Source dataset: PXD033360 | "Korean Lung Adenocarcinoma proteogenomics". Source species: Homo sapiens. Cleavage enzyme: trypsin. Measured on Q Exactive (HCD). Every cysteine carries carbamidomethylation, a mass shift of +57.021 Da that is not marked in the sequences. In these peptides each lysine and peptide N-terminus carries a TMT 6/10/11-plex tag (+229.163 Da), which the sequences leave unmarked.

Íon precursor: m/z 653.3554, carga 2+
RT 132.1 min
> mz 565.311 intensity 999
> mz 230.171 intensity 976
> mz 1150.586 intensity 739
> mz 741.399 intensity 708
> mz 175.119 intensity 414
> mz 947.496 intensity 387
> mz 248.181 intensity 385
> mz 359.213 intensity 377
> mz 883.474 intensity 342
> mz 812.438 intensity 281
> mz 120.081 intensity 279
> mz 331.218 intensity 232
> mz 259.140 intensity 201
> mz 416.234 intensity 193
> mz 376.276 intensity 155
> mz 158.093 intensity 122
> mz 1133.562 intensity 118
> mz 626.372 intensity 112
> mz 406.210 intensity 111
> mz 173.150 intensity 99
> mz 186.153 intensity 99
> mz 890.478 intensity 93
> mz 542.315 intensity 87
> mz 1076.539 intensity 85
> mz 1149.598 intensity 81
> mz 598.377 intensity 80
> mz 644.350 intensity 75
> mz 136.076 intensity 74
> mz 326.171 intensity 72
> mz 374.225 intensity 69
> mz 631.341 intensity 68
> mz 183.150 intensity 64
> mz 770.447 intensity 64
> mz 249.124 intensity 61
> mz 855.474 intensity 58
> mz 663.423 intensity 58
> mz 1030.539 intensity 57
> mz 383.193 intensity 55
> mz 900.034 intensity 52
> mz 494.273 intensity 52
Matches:
* EGPIDAAFTR - 99%
Mods: only the fixed ones; Formula: C55[13C]4H93N14[15N]O18; Calculated monoisotopic mass: 1304.6928 Da; Mass error: +2.7 ppm; Intensity explained: 73%; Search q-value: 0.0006; From protein: Vitronectin (VTN, P04004); Organism: Homo sapiens; Neutral mass: 1304.696 Da; Specificity: one end was not made by the enzyme; Residues the ladder does not order: P3-I4
Peak assignments: 565.311 (y5), 230.171 (intact tag), 741.399 (b5), 175.119 (y1), 947.496 (y9), 359.213 (b1), 883.474 (b7), 812.438 (b6), 120.081 (immonium F), 331.218 (a1), 259.140 (y2-17), 416.234 (b2), 158.093 (y1-17), 626.372 (b4), 406.210 (y3-17), 890.478 (y8), 598.377 (a4), 644.350 (parent-18(2+)), 326.171 (int(PID)), 249.124 (int(FT)), 855.474 (a7), 1030.539 (b8), 383.193 (int(GPID)), 494.273 (y4)